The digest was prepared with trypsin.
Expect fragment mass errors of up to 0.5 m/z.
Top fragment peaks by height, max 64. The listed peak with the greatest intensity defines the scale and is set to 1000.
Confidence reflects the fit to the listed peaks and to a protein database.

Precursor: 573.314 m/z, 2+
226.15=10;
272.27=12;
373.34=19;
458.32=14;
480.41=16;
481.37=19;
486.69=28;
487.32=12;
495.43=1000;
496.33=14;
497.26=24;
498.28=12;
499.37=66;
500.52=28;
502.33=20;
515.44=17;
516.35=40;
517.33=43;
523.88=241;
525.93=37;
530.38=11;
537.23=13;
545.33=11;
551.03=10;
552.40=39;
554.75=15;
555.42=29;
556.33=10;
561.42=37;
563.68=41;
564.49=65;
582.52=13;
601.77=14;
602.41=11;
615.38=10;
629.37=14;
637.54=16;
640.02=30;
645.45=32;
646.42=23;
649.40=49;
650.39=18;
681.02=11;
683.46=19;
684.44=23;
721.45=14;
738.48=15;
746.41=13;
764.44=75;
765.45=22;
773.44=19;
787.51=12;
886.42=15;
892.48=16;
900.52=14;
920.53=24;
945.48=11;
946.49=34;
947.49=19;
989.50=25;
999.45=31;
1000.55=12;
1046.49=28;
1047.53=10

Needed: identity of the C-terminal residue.
K, that is, lysine.

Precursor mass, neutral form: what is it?
Using (m/z − 1.00728) × 2, the mass is 1144.613 Da.

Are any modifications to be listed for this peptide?
No modification to report.

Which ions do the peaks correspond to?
{"649.40": "y5", "764.44": "y6", "989.50": "y8", "495.43": "y8++", "1046.49": "y9", "523.88": "y9++", "497.26": "b5", "999.45": "b9", "564.49": "p-H2O++", "650.39": "y5 isotope", "765.45": "y6 isotope", "1000.55": "b9 isotope", "1047.53": "y9 isotope"}

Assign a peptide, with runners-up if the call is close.
1) VGPQDFELLK	99%

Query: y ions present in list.
y5, y6, y8 and y9.

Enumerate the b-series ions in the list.
b5 and b9.

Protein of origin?
Ribosomal protein S6 kinase (A0A8W8K5X8), residues 73 to 82 (not unique: other genes encoding it, 3).

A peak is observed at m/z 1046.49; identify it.
The identity of the m/z 1046.49 peak is y9: the last 9 residues (GPQDFELLK), charge 1+.